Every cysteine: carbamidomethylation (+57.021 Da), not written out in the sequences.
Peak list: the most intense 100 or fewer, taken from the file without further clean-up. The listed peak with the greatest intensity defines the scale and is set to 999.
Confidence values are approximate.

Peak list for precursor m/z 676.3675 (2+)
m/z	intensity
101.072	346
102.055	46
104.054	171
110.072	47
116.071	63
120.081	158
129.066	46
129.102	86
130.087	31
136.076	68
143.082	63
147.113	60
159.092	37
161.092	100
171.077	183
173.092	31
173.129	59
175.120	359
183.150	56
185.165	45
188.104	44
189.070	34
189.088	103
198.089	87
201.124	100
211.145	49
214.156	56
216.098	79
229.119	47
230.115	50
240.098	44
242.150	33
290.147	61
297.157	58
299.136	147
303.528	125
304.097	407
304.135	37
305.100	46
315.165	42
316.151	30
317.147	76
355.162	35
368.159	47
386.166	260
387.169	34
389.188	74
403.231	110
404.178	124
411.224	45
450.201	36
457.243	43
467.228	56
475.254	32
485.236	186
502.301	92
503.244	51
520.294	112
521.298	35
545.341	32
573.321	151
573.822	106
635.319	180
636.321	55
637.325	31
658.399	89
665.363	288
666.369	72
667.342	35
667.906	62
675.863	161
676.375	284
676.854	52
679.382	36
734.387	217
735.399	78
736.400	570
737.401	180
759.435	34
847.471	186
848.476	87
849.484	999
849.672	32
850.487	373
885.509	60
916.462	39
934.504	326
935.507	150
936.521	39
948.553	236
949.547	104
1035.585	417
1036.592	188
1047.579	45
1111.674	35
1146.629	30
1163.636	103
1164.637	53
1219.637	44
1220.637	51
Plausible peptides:
1. STQSVIAYVLDR (prob. 0.65)
2. STQSVLAYVLDR (prob. 0.30)
These differ only by I and L, which have the same mass.
Precursor neutral mass: 1350.720 Da
What each peak is for the leading candidate: 175.120 = y1; 290.147 = y2; 403.231 = y3; 502.301 = y4; 665.363 = y5; 736.400 = y6; 849.484 = y7; 948.553 = y8; 1035.585 = y9; 1163.636 = y10; 189.088 = b2; 317.147 = b3; 404.178 = b4; 503.244 = b5; 573.321 = y10-H2O++; 171.077 = b2-H2O; 299.136 = b3-H2O; 386.166 = b4-H2O; 485.236 = b5-H2O; 161.092 = a2; 475.254 = a5; 188.104 = QS-CO internal; 198.089 = QS-H2O internal; 201.124 = LD-CO internal; 216.098 = QS internal; 229.119 = LD internal; 230.115 = TQ internal; 297.157 = QSV-H2O internal; 315.165 = QSV internal; 101.072 = Q immonium; 136.076 = Y immonium; 387.169 = b4-H2O isotope; 573.822 = y10-H2O++ isotope; 666.369 = y5 isotope; 737.401 = y6 isotope; 850.487 = y7 isotope; 1036.592 = y9 isotope; 1164.637 = y10 isotope

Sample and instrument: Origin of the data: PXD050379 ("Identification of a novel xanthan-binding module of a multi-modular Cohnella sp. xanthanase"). In terms of species, the sample is from Cohnella sp. Culture supernatants in LDS buffer, short NuPAGE run, in-gel trypsin digestion; nanoLC C18 110 min gradient on Q Exactive HF-X, positive DDA HCD; MaxQuant LFQ. Recorded for this sample: strain: 56 VKM B-36720; genome: JAZDQE000000000; material: culture supernatant (secretome); extract: in-gel tryptic digest. The sample was digested using trypsin. The fragments were produced by HCD.